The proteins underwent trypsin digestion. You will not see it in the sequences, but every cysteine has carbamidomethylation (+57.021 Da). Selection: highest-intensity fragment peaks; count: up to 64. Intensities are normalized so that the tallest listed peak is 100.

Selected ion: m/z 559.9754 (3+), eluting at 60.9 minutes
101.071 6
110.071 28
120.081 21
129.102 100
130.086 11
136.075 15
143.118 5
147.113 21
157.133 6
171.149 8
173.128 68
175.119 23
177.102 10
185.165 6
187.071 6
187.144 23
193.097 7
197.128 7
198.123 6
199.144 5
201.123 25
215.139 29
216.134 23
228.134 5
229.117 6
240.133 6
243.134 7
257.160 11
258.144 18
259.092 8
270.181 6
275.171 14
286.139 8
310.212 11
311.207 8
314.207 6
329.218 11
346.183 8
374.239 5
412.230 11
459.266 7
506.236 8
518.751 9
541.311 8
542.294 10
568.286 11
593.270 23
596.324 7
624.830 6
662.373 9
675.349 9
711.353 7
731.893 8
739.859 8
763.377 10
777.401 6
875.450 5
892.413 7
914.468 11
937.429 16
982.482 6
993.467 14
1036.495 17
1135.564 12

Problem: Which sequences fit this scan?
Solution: SKITIVVCDHIHQK (confidence 99%)

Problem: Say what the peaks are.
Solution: 147.113 -> y1+, 275.171 -> y2+, 412.230 -> y3+, 662.373 -> y5+, 777.401 -> y6+, 937.429 -> y7+, 1036.495 -> y8+, 518.751 -> y8++, 1135.564 -> y9+, 568.286 -> y9++, 624.830 -> y10++, 675.349 -> y11++, 731.893 -> y12++, 216.134 -> b2+, 329.218 -> b3+, 129.102 -> y1-H2O+, 130.086 -> y1-NH3+, 257.160 -> y2-H2O+, 258.144 -> y2-NH3+, 198.123 -> b2-H2O+, 311.207 -> b3-H2O+, 314.207 -> int TIV, 101.071 -> immonium Q, 110.071 -> immonium H
Probably mixed in: SLEEVKTEGISGGNMK, charge 3, m/z 560.28; its peaks: 201.123 -> b2+, 506.236 -> y5+, 593.270 -> y6+, 763.377 -> y8+, 892.413 -> y9+, 993.467 -> y10+